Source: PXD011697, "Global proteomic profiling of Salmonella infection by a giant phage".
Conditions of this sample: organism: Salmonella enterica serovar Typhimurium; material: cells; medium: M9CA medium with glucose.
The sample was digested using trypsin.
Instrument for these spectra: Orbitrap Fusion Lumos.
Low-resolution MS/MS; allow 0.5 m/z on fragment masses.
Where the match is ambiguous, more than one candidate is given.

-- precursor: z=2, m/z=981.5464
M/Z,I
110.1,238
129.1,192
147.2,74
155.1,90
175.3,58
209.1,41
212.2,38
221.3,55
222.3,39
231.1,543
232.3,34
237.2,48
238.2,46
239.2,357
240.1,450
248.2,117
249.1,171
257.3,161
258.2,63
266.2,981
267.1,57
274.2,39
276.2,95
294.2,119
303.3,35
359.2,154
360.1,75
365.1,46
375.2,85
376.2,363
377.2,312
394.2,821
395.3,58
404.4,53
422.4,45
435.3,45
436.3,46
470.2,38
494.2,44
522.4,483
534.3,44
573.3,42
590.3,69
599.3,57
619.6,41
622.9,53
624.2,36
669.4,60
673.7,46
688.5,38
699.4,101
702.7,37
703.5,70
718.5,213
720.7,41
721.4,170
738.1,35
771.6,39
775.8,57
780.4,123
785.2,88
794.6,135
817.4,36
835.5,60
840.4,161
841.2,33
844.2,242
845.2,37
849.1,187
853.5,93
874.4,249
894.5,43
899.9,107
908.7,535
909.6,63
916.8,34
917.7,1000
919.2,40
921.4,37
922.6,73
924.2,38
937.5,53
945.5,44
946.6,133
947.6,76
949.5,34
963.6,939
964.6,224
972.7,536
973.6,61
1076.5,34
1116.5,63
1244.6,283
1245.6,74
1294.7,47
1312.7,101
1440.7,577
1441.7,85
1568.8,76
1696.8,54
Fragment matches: none
ID: no confident match